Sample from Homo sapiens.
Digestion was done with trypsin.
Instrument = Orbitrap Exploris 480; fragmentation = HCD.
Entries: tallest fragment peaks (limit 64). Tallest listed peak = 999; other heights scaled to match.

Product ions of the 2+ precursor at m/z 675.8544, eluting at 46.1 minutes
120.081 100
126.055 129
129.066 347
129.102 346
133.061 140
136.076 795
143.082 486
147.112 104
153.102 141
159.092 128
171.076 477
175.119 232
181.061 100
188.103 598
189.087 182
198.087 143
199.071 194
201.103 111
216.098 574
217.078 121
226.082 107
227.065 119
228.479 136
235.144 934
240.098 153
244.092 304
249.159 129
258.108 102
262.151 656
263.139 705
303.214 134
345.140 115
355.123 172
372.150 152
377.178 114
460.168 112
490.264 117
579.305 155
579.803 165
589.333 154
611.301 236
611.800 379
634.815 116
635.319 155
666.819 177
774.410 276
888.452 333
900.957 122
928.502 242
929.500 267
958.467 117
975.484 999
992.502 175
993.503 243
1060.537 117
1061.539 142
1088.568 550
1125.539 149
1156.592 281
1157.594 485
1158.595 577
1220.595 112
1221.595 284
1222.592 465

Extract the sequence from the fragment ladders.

Precursor: m/z 675.8544; charge: 2+; neutral mass: 1349.694 Da.

y series, reading in from the C-terminus, initial value water plus a proton (19.018):
y1 175.119: +156.101 = R
y2 262.151: +87.032 = S
y3 377.178: +115.027 = D
y4 490.264: +113.086 = L/I
y5 589.333: +99.069 = V
y7 774.410: +185.077 = a gap that could be A + N, or G + Q
y8 888.452: +114.042 = N
y9 975.484: +87.032 = S
y10 1088.568: +113.084 = L/I
Between the last y ion and the whole peptide (MH+): 262.13 = a gap that could be V + Y

Combined: <gap 262.13>LSN<gap 185.077>VLDSR. These steps give only the mass of each gap. Mass does not tell L from I, so L stands for either.

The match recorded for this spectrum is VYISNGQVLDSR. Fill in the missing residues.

VY weighs 262.132, for the gap of 262.13.
GQ weighs 185.080, for the gap of 185.077.
Calculated mass 1349.694 Da; observed 1349.694 Da.

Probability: 0.99
Matched peaks: 136.076 [imm Y] | 175.119 [y1] | 235.144 [a2] | 262.151 [y2] | 263.139 [b2] | 377.178 [y3] | 490.264 [y4] | 589.333 [y5] | 774.410 [y7] | 888.452 [y8] | 975.484 [y9] | 1088.568 [y10]